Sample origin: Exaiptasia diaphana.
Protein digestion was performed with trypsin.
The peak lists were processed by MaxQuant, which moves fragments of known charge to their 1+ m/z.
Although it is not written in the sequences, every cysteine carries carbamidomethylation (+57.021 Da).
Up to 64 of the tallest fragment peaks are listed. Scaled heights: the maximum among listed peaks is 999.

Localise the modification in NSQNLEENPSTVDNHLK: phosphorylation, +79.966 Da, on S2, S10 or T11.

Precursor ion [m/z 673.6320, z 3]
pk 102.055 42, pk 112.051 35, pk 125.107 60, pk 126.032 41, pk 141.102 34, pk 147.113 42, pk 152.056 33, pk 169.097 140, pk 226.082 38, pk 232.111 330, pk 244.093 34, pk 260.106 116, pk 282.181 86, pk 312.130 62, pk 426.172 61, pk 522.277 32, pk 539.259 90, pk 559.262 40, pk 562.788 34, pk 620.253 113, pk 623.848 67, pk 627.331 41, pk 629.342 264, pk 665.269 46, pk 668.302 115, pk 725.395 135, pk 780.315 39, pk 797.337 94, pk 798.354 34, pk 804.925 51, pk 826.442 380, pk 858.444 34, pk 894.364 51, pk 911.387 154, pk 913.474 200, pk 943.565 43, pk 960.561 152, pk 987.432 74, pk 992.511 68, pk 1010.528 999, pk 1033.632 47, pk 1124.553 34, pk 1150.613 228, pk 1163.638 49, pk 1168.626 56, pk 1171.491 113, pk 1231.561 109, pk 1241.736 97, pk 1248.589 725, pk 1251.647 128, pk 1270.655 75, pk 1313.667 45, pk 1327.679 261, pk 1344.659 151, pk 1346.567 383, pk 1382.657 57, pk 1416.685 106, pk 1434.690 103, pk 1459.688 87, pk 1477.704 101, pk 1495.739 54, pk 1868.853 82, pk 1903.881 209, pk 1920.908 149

The modification is on S2: NS(ph)QNLEENPSTVDNHLK. y8 at 913.474, y9 at 1010.528 and y12 at 1382.657 will fit S2 but will not fit S10. It is S2, and not T11, that fits y7 at 826.442, y8 at 913.474 and y9 at 1010.528.

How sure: 99%
Peak annotations: {"102.06": "imm(E)", "147.11": "y1", "312.13": "b3-H3PO4", "426.17": "b4-H3PO4", "539.26": "b5-H3PO4", "562.79": "y10^2+", "668.30": "b6-H3PO4", "725.40": "y6", "797.34": "b7-H3PO4", "826.44": "y7", "911.39": "b8-H3PO4", "913.47": "y8", "992.51": "y9-H2O", "1010.53": "y9", "1382.66": "y12", "1495.74": "y13"}